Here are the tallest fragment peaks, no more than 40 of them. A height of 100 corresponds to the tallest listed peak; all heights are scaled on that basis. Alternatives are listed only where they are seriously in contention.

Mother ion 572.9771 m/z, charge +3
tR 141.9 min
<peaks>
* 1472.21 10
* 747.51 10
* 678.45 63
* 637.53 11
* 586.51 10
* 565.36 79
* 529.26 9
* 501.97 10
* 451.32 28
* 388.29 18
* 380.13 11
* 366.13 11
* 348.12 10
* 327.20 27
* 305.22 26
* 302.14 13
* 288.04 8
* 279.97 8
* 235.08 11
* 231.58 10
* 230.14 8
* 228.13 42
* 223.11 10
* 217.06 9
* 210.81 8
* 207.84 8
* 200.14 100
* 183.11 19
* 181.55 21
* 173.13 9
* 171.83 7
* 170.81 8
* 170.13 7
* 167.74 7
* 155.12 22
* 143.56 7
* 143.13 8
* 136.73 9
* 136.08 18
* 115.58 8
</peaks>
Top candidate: NLVDSYM(+15.99)SIINK(+304.21)
Confidence in the match: very strong
Not ruled out: -
Modifications: oxidation on M7 and a TMTpro tag on K12; Elemental formula: C69[13C]7H126N16[15N]2O24S; Theoretical neutral mass: 1715.9089 Da; Explained intensity: 62%; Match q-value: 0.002; Protein: Dynamin-3 (Dnm3, Q8BZ98); Residues: 658-669; Measured neutral mass: 1715.909 Da
Peak assignments: 451.32 [y1+], 565.36 [y2+], 678.45 [y3+], 228.13 [b2+], 327.20 [b3+], 529.26 [b5+], 200.14 [a2+], 217.06 [M(+15.99)S-H2O internal], 235.08 [M(+15.99)S internal], 302.14 [VDS internal], 348.12 [DSY-H2O internal], 366.13 [DSY internal], 136.08 [imm. Y], 305.22 [intact tag]

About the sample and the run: Material from Mus musculus was analysed. Sample details: strain: Ts65Dn x B6C3F1 offspring; material: cerebral cortex synaptic fraction; extract: Triton-insoluble synaptic fraction. The protein sample was treated with trypsin for digestion. What were the spectra measured on? Orbitrap Fusion.